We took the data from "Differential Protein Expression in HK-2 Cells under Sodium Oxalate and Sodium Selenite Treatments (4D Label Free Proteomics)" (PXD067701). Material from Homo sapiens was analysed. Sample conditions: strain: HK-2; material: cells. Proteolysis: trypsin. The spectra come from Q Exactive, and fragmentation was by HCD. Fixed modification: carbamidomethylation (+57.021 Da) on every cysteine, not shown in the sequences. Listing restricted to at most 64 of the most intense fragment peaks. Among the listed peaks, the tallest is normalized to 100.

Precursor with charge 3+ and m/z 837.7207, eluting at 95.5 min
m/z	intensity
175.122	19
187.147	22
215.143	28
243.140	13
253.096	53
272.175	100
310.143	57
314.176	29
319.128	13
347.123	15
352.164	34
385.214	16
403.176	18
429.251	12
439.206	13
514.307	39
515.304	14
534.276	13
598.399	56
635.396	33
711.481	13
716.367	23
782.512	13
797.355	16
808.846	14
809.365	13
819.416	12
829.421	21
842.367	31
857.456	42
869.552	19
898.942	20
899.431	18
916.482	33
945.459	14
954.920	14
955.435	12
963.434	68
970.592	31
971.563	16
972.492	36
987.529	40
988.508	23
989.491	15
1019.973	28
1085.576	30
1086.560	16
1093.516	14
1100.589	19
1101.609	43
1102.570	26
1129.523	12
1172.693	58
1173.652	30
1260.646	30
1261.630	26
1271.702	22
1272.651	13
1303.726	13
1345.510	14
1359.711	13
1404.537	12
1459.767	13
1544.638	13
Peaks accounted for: 310.143 is y2 +YQ | 253.096 is b2 +DH | 352.164 is b3 +V | 1129.523 is b10 | 842.367 is b15^2 | 963.434 is b17^2 +LE | 1019.973 is b18^2 +L | 534.276 is b5-18 | 954.920 is b17-17^2
Candidates, best first:
1) DHVSLGDYEIHDGMNLELYYQ: very likely
Modifications: none
Formula: C111H159N27O38S
Calculated monoisotopic mass: 2510.1060 Da
Bond coverage: 7 of 20
Protein match: Ubiquitin-like protein 5 (UBL5, Q9BZL1)
Species: Homo sapiens
Neutral mass: 2510.140 Da
Order not fixed by the main ion series: D1-H2, S4-I10, H11-N15, L16-E17, Y20-Q21